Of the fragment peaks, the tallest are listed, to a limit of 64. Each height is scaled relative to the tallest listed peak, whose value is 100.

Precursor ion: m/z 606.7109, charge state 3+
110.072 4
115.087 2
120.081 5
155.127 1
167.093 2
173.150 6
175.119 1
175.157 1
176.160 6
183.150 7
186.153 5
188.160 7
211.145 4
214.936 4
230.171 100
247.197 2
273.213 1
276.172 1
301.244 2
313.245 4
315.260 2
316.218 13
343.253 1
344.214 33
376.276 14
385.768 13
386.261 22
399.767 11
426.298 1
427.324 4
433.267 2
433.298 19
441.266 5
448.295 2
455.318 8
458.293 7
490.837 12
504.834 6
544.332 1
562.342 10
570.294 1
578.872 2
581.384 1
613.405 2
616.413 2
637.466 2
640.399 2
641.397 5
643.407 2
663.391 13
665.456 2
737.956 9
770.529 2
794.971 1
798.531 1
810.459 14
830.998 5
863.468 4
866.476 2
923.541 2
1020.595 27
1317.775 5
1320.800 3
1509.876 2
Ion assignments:
* 120.081 = Imm-F
* 183.150 = PI-CO internal
* 211.145 = PI internal
* 230.171 = whole tag
* 316.218 = a_1
* 344.214 = b_1
* 376.276 = y_1
* 399.767 = b_3++
* 427.324 = PK[TMT6plex]-CO internal
* 433.298 = y_2
* 441.266 = b_2
* 448.295 = b_4++
* 455.318 = PK[TMT6plex] internal
* 504.834 = b_5++
* 544.332 = y_3-H2O
* 562.342 = y_3
* 663.391 = y_4
* 665.456 = PK[TMT6plex]PI internal
* 737.956 = y_9++
* 770.529 = a_3
* 798.531 = b_3
* 810.459 = y_5
* 923.541 = y_6
* 1020.595 = y_7
First choice: [TMT6plex]-NPK[TMT6plex]PIFTEGK[TMT6plex] - almost certain, 99%
PTMs: a TMT 6/10/11-plex tag on the N-terminus, a TMT 6/10/11-plex tag on K3 and a TMT 6/10/11-plex tag on K10; Calculated monoisotopic mass: 1817.1020 Da; Precursor error: +4.9 ppm; Explained intensity: 67%; Cleavages seen: 9 of 9; Protein: Pyruvate dehydrogenase phosphatase regulatory subunit, mitochondrial (Pdpr, Q7TSQ8); Order taken from the database: none

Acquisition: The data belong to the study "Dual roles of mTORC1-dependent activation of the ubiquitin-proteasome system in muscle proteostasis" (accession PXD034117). Material from Mus musculus was analysed. The sample: material: skeletal muscle. Digestion enzyme: trypsin. Source instrument: Q Exactive HF.